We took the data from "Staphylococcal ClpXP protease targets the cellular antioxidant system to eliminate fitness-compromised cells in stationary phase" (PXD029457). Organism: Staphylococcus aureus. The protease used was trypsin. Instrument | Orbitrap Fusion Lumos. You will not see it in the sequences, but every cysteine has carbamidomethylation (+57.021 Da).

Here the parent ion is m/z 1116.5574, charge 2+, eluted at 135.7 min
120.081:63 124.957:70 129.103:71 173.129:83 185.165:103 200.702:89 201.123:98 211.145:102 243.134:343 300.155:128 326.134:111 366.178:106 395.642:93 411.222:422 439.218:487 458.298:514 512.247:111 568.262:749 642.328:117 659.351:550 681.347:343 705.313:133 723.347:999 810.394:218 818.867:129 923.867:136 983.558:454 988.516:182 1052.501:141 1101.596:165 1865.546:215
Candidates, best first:
1) [Gln->pyro-Glu]-QDVIELEGTVLDTLPNAM[Oxidation]FK (prob. 0.90)
PTMs: cyclisation to pyroglutamate on the N-terminus and oxidation on M18
Formula: C99H158N22O34S
Mass error: -1.3 ppm
Matched intensity: 69%
Cleavages seen: 8 of 19
Protein: Translation initiation factor IF-1 (infA, P65118)
Taxon: Staphylococcus aureus
Neutral mass: 2231.100 Da
Fragment ions: 120.08 F immonium; 129.10 y1-H2O; 173.13 TV-CO internal; 201.12 TV internal; 211.15 LP internal; 243.13 IE internal; 300.16 LEG internal; 326.13 b3; 411.22 a4; 439.22 b4; 512.25 y4; 568.26 b5; 659.35 y6-CH4SO; 681.35 b6; 723.35 y6; 810.39 b7; 1052.50 y9; 1101.60 y10-CH4SO